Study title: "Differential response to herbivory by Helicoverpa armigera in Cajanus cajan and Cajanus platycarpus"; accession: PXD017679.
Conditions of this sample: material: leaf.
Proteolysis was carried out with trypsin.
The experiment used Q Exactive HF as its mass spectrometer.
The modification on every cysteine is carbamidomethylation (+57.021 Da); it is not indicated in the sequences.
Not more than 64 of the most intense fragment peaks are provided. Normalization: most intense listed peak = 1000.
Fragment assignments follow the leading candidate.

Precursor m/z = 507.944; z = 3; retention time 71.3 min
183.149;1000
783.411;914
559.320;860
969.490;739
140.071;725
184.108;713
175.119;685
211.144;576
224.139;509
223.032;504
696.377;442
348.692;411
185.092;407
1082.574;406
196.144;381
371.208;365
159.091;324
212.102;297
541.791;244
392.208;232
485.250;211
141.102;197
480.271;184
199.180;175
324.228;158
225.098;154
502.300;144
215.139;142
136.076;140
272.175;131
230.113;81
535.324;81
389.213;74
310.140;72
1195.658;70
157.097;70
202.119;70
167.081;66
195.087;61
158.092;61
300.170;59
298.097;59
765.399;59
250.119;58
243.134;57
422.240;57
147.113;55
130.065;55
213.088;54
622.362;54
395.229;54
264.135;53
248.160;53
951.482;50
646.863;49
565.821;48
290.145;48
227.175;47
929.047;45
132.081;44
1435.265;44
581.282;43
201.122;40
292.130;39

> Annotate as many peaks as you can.
175.119  y_1 +R
290.145  y_2 +D
389.213  y_3 +V
502.300  y_4 +L
559.320  y_5 +G
696.377  y_6 +H
348.692  y_6^2
783.411  y_7 +S
392.208  y_7^2
969.490  y_8 +W
485.250  y_8^2
1082.574  y_9 +L
541.791  y_9^2
1195.658  y_10 +I
646.863  y_11^2 +P
230.113  b_2 +QT
158.092  y_1-NH3
371.208  y_3-H2O
765.399  y_7-H2O
951.482  y_8-H2O
212.102  b_2-H2O
213.088  b_2-NH3
310.140  b_3-NH3
422.240  b_4-H2O
535.324  b_5-H2O
202.119  a_2
183.149  int(PI-CO)
195.087  int(HG)
199.180  int(IL-CO)
211.144  int(PI)
225.098  int(SH)
227.175  int(IL)
272.175  int(LW-CO)
300.170  int(LW)
324.228  int(PIL)
159.091  imm W

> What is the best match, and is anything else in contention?
- QTPILWSHGLVDR	firm